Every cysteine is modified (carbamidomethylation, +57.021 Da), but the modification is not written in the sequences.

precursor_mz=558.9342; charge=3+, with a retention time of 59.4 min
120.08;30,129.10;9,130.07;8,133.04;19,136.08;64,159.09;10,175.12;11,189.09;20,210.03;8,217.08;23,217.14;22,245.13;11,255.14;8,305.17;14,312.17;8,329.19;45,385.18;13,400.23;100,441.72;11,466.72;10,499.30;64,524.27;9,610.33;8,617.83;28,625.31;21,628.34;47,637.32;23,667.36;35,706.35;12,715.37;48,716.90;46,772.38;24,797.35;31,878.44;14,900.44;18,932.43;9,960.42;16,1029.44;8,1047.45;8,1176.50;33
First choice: FRWFCYSEVAGPR (prob. 99%)
Precursor mass error: +2.1 ppm
Intensity explained: 68%
Protein: Zinc finger protein 483 (ZNF483, Q8TF39)
Taxon: Homo sapiens
Order taken from the database: F1-F4, G11-P12
Peaks accounted for:
y1 +R	175.12
y3 +GP	329.19
y4 +A	400.23
y5 +V	499.30
y6 +E	628.34
y7 +S	715.37
y8 +Y	878.44
b4	637.32
b5 +C	797.35
b6 +Y	960.42
b7 +S	1047.45
b8 +E	1176.50
y2-NH3	255.14
y3-NH3	312.17
y6-H2O	610.33
b7-H2O	1029.44
a6	932.43
int SE-CO	189.09
int SE	217.08
imm(F)	120.08
imm(C(cam))	133.04
imm(Y)	136.08
imm(W)	159.09

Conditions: Origin (species): Homo sapiens. HEK293T cells co-transfected (PEI); NP-40 lysis; anti-FLAG (or anti-MYC) immunoprecipitation; urea elution; LC-MS/MS on Q Exactive; Proteome Discoverer searches including GlyGly (ubiquitin remnant) and phospho modifications. The proteins underwent trypsin digestion. Fragmentation: HCD; instrument: Q Exactive.